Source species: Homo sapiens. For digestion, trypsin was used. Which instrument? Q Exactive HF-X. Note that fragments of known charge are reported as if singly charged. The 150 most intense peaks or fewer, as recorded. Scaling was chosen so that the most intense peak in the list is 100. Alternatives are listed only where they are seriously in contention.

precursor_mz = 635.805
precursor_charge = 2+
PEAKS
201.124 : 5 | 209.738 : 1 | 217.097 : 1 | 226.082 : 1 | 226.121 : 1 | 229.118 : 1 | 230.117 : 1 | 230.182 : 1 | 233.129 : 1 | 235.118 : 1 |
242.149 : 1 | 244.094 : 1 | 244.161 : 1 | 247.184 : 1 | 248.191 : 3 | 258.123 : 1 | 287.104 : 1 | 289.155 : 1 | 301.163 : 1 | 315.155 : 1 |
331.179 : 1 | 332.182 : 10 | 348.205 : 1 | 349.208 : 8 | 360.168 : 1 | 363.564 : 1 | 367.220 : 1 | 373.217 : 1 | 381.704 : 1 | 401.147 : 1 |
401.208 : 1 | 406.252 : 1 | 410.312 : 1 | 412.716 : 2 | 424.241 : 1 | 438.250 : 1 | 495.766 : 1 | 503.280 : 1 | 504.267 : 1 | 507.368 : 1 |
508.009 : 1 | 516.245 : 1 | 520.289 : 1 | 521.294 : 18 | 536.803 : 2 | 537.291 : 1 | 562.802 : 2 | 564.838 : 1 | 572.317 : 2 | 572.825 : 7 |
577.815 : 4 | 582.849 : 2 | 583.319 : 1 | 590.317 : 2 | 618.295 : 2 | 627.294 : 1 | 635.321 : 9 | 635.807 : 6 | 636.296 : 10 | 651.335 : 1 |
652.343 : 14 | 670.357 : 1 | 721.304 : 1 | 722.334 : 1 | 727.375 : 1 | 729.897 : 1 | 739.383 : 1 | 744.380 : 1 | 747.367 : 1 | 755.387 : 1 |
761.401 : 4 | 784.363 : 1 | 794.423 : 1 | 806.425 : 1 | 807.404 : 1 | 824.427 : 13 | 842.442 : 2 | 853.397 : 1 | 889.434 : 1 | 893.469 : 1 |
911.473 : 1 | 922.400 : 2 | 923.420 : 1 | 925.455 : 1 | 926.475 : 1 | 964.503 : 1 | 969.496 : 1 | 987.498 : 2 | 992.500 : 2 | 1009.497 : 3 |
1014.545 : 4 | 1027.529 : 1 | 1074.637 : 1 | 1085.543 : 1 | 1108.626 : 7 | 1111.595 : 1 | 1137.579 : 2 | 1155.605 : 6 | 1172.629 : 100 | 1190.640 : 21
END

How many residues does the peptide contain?
Peptide length = 9 residues.

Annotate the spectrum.
b2-NH3+ = 332.182 | b2+ = 349.208 | y2+ = 367.220 | y7-H3PO4++ = 412.716 | y3+ = 424.241 | y4-H2O+ = 503.280 | y4-NH3+ = 504.267 | y4+ = 521.294 | b4+ = 583.319 | y5-H3PO4+ = 590.317 | prec-NH3++ = 627.294 | prec++ = 635.807 | b5-H3PO4+ = 652.343 | y6-H3PO4+ = 727.375 | b7-H3PO4+ = 806.425 | y7-H3PO4+ = 824.427 | y7+ = 922.400 | b8-H3PO4+ = 992.500

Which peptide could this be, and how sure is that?
* WR[Label:13C(6)]PHS[Phospho]PGWR[Label:13C(6)] (confidence 0.99)

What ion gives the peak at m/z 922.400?
The ion y7+ accounts for m/z 922.400: the last 7 residues (PHSPGWR), charge 1+.